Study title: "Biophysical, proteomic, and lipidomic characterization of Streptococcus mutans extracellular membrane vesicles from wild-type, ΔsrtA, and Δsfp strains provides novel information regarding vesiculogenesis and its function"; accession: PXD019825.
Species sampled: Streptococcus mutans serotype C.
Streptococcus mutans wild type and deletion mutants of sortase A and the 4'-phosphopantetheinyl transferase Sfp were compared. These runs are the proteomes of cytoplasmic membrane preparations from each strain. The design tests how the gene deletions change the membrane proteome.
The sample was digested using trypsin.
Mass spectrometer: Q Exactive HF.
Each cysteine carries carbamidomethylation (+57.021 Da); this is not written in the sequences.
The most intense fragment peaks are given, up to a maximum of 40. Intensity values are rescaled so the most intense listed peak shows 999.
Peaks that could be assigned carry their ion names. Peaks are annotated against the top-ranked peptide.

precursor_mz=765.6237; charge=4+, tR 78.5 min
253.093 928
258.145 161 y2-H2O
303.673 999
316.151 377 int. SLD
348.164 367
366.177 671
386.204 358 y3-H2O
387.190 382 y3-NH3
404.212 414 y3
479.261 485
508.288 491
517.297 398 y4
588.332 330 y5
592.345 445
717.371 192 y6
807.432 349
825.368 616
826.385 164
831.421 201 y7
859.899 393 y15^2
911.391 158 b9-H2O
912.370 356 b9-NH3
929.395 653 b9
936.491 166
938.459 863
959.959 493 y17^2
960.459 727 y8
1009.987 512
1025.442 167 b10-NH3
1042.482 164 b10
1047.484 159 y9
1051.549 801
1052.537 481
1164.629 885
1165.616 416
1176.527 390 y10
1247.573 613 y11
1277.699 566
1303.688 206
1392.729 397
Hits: {"EAIGNNSNELVSLDLDKAESENEAIQEK": "90%"}
Modifications: none | Theoretical neutral mass: 3058.4578 Da | Precursor mass error: +2.6 ppm | Share of listed intensity explained: 40% | Source protein: Septation ring formation regulator EzrA (ezrA, Q8DTQ3) | Protein positions: 266-293 | Precursor neutral mass: 3058.466 Da
Likely interfering peptide: HDILILSDDIYGR, 2+, precursor 765.40. Ions: 253.093: b2 | 366.177: b3 | 479.261: b4 | 508.288: y4 | 592.345: b5 | 825.368: y7 | 938.459: y8 | 1277.699: y11 | 1392.729: y12